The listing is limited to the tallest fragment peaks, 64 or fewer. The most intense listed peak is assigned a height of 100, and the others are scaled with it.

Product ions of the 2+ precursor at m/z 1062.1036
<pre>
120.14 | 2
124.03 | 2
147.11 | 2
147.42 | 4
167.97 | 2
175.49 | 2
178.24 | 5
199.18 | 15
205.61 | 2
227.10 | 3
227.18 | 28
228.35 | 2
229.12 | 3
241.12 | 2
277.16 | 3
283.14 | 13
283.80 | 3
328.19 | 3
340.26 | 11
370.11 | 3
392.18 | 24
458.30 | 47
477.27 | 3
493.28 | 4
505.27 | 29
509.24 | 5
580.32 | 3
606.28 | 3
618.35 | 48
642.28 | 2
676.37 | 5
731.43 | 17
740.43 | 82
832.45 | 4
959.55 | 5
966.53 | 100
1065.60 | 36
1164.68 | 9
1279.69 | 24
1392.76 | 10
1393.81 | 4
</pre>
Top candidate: IIIYDIIDVVPEPGQPLTK
Certainty: 99%
Modifications: none | Precursor error: +0.0 ppm | Bond coverage: 11 of 18 | Order taken from the database: Y4-D5, P11-E12, P13-Q15, P16-T18
Peak labels:
<pre>
120.14 | 2 <?>
124.03 | 2 <?>
147.11 | 2 <y1>
147.42 | 4 <?>
167.97 | 2 <?>
175.49 | 2 <?>
178.24 | 5 <?>
199.18 | 15 <a2>
205.61 | 2 <?>
227.10 | 3 <int. PE>
227.18 | 28 <b2>
228.35 | 2 <?>
229.12 | 3 <int. DI>
241.12 | 2 <?>
277.16 | 3 <int. IY>
283.14 | 13 <int. PGQ>
283.80 | 3 <?>
328.19 | 3 <int. IDV>
340.26 | 11 <b3>
370.11 | 3 <?>
392.18 | 24 <int. IYD>
458.30 | 47 <y4>
477.27 | 3 <?>
493.28 | 4 <int. PGQPL>
505.27 | 29 <int. IIYD>
509.24 | 5 <int. PEPGQ>
580.32 | 3 <?>
606.28 | 3 <?>
618.35 | 48 <b5>
642.28 | 2 <?>
676.37 | 5 <?>
731.43 | 17 <b6>
740.43 | 82 <y7>
832.45 | 4 <?>
959.55 | 5 <b8>
966.53 | 100 <y9>
1065.60 | 36 <y10>
1164.68 | 9 <y11>
1279.69 | 24 <y12>
1392.76 | 10 <y13>
1393.81 | 4 <?>
</pre>

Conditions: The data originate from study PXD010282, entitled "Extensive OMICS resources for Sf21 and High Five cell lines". Species listed for the study: Spodoptera frugiperda and Trichoplusia ni. Conditions of this sample: strain: High Five; material: cells; extract: tryptic peptides, high pH reversed-phase prefractionated; method: MaxQuant Andromeda peak list, HCD FTMS. The proteins were cleaved with trypsin. Fragments with a clear isotope pattern were recalculated as singly charged ions.